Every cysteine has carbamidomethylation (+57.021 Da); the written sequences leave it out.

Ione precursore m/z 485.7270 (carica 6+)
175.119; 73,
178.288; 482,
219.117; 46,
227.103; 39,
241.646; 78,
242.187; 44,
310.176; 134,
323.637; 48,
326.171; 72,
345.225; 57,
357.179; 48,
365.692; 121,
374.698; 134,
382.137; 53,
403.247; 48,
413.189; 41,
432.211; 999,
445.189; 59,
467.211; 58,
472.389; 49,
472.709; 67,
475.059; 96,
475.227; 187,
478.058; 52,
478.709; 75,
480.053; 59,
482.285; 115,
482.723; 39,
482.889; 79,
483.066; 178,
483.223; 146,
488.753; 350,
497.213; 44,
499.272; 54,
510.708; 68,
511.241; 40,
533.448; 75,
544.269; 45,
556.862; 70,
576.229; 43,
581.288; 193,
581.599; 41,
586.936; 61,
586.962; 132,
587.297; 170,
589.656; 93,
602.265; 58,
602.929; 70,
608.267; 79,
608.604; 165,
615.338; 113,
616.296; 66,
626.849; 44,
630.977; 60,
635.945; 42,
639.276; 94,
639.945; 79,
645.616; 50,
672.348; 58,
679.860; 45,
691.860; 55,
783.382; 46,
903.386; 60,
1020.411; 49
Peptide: M[Oxidation]VDFHGWMMPLHYGSQIDEHHAVR (medium); alternatively MVDFHGWM[Oxidation]MPLHYGSQIDEHHAVR (very low)
The peaks do not settle the modification site.
From protein: Aminomethyltransferase (gcvT, P27248) | Organism: Escherichia coli
Labelled peaks (first sequence):
175.119 → y1+
345.225 → y3+
482.285 → y4+
241.646 → y4++
310.176 → y5++
374.698 → y6++
432.211 → y7++
488.753 → y8++
326.171 → y8+++
586.962 → y15+++
323.637 → b5++
445.189 → b7++
1020.411 → b8+
510.708 → b8++
576.229 → b9++
903.386 → b15++
365.692 → y6-H2O++
544.269 → y9-NH3++
587.297 → y10-H2O++
616.296 → y11-NH3++
219.117 → a2+
475.059 → prec-CH4SO^6
482.723 → prec-H2O^6
482.889 → prec-NH3^6
357.179 → internal-QID
382.137 → internal-DEH
475.227 → prec-CH4SO^6 isotope

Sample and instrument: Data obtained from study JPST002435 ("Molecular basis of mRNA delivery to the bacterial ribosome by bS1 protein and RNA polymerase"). The biological material was derived from Escherichia coli. The sample: fraction: peptide SEC fraction 8. Digest: trypsin. For these measurements the instrument was Orbitrap Fusion Lumos and fragmentation was done by HCD.